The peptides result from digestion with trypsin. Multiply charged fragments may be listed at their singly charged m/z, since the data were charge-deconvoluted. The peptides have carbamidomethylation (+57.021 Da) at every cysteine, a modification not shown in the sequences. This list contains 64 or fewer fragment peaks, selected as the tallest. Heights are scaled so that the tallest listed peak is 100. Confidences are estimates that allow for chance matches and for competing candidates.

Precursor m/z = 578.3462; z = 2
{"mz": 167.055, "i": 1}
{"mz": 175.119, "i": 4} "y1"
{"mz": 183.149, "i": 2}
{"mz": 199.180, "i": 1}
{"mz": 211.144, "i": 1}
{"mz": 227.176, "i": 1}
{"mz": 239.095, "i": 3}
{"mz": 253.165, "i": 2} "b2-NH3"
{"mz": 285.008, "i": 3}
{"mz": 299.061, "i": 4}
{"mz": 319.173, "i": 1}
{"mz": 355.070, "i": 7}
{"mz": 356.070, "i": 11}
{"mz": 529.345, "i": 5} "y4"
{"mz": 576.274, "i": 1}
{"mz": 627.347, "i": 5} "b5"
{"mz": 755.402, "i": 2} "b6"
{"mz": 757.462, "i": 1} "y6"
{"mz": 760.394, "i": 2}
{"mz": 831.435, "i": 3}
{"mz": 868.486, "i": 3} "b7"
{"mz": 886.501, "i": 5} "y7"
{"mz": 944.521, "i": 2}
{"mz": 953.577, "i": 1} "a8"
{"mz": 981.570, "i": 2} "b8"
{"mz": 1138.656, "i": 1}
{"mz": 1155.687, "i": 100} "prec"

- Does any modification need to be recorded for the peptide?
  No reportable modification.

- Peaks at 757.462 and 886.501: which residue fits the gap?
  The distance between the peaks is 129.039, which fits the residue mass of glutamate (E), 129.043.

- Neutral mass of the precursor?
  1154.678 Da, obtained as 2 × (m/z − 1.00728).

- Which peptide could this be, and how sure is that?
  LRELDQLLR
Match probability: 98%